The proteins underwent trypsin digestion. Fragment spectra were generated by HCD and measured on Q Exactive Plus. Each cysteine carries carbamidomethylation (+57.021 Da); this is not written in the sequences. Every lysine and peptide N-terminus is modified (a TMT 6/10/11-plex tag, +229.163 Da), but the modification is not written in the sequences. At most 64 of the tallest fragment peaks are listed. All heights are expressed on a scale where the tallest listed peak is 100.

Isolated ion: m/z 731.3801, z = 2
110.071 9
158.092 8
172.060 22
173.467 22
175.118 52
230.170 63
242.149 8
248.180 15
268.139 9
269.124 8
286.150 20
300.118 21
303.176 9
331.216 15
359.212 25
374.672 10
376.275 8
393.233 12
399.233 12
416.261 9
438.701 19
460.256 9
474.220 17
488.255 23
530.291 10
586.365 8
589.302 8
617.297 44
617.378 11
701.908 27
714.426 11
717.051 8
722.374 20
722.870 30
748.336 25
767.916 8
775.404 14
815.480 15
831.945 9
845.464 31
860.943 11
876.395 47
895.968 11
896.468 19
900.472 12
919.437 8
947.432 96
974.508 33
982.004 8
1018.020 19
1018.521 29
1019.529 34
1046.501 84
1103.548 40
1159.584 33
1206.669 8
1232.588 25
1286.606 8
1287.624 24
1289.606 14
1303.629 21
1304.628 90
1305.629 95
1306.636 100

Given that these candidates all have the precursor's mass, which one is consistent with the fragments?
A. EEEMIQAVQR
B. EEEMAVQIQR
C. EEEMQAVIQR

C fits best. How many b and y ions does each candidate match? 12 for A, 14 for B and 16 for C.

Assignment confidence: 0.99
Interpreted peaks: {"947.432": "b6", "1046.501": "b7", "230.170": "intact tag", "175.118": "y1", "876.395": "b5", "617.297": "b3", "1103.548": "y9", "1159.584": "b8", "974.508": "y8", "845.464": "y7", "722.870": "parent-NH3^2+", "359.212": "b1", "748.336": "b4", "488.255": "b2", "722.374": "parent-H2O^2+", "286.150": "y2-NH3", "331.216": "a1", "399.233": "y3-NH3", "714.426": "y6", "416.261": "y3", "303.176": "y2", "460.256": "a2", "589.302": "a3", "242.149": "internal-IQ", "586.365": "y5", "158.092": "y1-NH3", "919.437": "a6"}